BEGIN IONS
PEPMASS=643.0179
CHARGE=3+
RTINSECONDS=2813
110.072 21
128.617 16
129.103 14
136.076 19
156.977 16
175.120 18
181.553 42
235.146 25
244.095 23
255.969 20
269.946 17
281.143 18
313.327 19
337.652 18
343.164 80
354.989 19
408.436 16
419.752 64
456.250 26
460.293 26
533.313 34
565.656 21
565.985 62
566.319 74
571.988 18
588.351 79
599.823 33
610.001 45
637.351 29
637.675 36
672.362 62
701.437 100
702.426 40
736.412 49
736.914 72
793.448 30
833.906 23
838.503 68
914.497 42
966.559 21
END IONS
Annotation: 175.120 [y1 +R]; 460.293 [y4 +TAL]; 588.351 [y5 +Q]; 701.437 [y6 +L]; 838.503 [y7 +H]; 419.752 [y7^2]; 966.559 [y8 +Q]; 533.313 [y9^2 +V]; 672.362 [y11^2 +YD]; 736.412 [y12^2 +K]; 914.497 [y15^2 +DQL]; 610.001 [y15^3]; 343.164 [b3 +VDQ]; 456.250 [b4 +L]; 637.351 [p-17^3]; 244.095 [int(DQ)]; 110.072 [H immonium]; 136.076 [Y immonium]; 736.914 [y12^2+i]
Potential peptides:
1) VDQLKYDVQHLQTALR (prob. 99%)
Modifications: none
Calculated monoisotopic mass: 1926.0323 Da
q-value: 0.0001
Stretches of unproven order: D2-Q3, Y6-D7, T13-L15

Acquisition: The sample is from Homo sapiens. Conditions of this sample: strain: HAP1; material: cells; genotype: ADO knockout, transfected with JUNB-FLAG plasmid; health: chronic myelogenous leukemia derived cell line; treatment: non-targeting control siRNA; dose: 25 nM siRNA; medium: IMDM; extract: JUNB-FLAG immunoprecipitation (Flag-Trap), Arg-C digest. Instrument used: Orbitrap Eclipse. Fragmentation used: HCD.